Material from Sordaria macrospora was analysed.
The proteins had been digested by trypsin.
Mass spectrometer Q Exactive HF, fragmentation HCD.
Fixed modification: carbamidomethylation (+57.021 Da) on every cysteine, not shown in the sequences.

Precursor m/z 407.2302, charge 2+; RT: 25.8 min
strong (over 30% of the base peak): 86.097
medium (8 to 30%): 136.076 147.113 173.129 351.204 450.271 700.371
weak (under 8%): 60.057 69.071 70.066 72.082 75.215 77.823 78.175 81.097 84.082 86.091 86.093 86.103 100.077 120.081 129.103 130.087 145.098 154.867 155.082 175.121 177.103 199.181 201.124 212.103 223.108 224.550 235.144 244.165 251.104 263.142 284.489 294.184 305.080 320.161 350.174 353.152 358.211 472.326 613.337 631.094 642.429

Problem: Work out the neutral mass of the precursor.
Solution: By the relation M = (m/z − 1.00728) × 2, M is 812.446 Da.

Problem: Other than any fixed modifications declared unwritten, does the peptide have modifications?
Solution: The answer is no.

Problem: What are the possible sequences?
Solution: ISYVGFK
Match confidence: 99%

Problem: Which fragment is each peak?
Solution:
72.08,immonium V
84.08,immonium K-NH3
86.10,immonium L/I
120.08,immonium F
129.10,y1-H2O
130.09,y1-NH3
136.08,immonium Y
147.11,y1
173.13,a2
201.12,b2
223.11,internal SY-CO
235.14,internal YV-CO
251.10,internal SY
263.14,internal YV
294.18,y2
320.16,internal YVG
350.17,internal SYV
351.20,y3
450.27,y4
613.34,y5
700.37,y6

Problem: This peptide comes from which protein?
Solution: PITH domain-containing protein (SMACR_06742, A0A8S8ZSE7), residues 176 to 182.

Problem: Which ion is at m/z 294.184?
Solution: m/z 294.184 is identified as y2, representing the last 2 residues (FK), charge 1+.